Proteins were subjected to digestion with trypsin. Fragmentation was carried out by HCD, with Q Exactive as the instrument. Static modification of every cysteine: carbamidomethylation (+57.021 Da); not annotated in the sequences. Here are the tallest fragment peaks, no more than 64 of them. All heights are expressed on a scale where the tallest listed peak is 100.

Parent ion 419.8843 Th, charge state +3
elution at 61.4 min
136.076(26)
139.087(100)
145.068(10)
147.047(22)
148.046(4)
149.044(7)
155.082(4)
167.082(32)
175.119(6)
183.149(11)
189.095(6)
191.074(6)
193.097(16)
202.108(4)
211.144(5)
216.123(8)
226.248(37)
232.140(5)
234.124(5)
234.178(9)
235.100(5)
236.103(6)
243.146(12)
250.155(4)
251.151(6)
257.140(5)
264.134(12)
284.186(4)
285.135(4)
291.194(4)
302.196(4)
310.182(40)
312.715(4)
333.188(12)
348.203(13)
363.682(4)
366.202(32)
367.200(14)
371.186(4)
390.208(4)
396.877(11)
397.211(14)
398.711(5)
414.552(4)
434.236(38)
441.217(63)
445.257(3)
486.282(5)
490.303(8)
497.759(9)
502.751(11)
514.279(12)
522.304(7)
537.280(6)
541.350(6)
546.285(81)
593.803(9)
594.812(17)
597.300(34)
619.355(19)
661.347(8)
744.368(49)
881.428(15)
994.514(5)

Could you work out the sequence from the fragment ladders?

Precursor: m/z 419.8843; charge: 3+; neutral mass: 1256.631 Da.

y-ion series, C-terminus onward, starting at 19.018 (water plus a proton):
y1 175.119: +156.101 = R
y2 232.140: +57.021 = G
y3 333.188: +101.048 = T
y4 434.236: +101.048 = T
y5 597.300: +163.064 = Y
y6 744.368: +147.068 = F
y7 881.428: +137.060 = H
y8 994.514: +113.086 = L/I
From the last y ion up to MH+: 263.12 = a gap of unknown composition

Starting from a proton (1.007), the b series reads from the N-terminus:
b 167.082: +166.075 = a gap of unknown composition
b 264.134: +97.052 = P
b 514.279: +250.145 = a gap that could be H + L/I
b 661.347: +147.068 = F

Putting the steps together: {166.075}PLHFYTTGR. This is not a full sequence. Leu and Ile weigh the same, so both are written L.

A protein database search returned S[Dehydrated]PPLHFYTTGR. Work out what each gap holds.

Gap 166.075 -> S[Dehydrated]P (166.074)
Calculated mass 1256.630 Da; observed 1256.631 Da.

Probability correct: 90%
Fragment assignments: 136.076 is immonium Y; 139.087 is a2; 167.082 is b2; 175.119 is y1; 183.149 is PL-CO internal; 211.144 is PL internal; 232.140 is y2; 251.151 is LH internal; 257.140 is HF-CO internal; 264.134 is b3; 285.135 is HF internal; 333.188 is y3; 348.203 is PLH internal; 363.682 is y6-H2O 2+; 396.877 is y10 3+; 397.211 is y10 3+ iso1; 434.236 is y4; 441.217 is y7 2+; 445.257 is PPLH internal; 486.282 is a5; 497.759 is y8 2+; 514.279 is b5; 537.280 is y9-H2O 2+; 546.285 is y9 2+; 594.812 is y10 2+; 597.300 is y5; 661.347 is b6; 744.368 is y6; 881.428 is y7; 994.514 is y8